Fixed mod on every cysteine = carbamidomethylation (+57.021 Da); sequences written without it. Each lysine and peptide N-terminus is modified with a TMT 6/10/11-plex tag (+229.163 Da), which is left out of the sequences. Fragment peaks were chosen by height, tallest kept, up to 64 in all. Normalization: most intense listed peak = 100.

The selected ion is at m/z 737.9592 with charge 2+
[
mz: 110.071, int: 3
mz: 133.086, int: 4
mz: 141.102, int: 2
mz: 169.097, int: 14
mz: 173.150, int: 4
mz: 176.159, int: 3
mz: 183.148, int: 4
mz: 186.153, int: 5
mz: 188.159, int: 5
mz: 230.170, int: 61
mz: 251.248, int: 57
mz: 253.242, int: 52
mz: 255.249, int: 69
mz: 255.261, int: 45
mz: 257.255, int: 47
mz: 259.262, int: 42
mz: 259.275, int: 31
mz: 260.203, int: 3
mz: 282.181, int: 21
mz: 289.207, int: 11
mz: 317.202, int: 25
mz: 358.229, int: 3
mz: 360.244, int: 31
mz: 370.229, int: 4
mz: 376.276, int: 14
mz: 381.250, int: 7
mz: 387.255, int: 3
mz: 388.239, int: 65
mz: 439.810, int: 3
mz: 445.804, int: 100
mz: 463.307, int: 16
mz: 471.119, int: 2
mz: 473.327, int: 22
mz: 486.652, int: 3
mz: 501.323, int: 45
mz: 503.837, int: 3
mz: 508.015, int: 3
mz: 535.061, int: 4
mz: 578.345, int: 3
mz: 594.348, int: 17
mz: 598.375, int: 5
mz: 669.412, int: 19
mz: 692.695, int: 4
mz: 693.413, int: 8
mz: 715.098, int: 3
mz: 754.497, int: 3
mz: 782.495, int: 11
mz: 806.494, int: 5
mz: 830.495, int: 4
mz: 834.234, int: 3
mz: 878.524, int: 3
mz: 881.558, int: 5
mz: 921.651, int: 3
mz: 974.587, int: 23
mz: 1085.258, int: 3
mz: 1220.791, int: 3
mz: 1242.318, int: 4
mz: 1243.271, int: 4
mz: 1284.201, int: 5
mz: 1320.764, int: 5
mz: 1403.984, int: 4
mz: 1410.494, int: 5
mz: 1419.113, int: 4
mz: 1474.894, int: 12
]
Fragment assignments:
mz,ion
376.276,y1
463.307,y2
594.348,y3
693.413,y4
806.494,y5
974.587,y7
317.202,b1
388.239,b2
501.323,b3
598.375,b4
669.412,b5
782.495,b6
881.558,b7
370.229,b2-18
289.207,a1
360.244,a2
473.327,a3
754.497,a6
1474.894,p
282.181,internal ALP
381.250,internal PALV
230.170,tag ion
Best hit: SALPALVMSK - very high
Modified residues: only the fixed ones
Molecular formula: C61[13C]8H121N13[15N]2O17S
Error: +3.0 ppm
Bonds covered: 9 of 9
Neutral mass: 1473.904 Da
Residues whose order the peaks leave open: none

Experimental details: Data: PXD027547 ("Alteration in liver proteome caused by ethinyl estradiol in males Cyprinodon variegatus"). The analysed material came from Cyprinodon variegatus. The enzyme used for digestion was trypsin. The experiment used LTQ Orbitrap Elite as its mass spectrometer.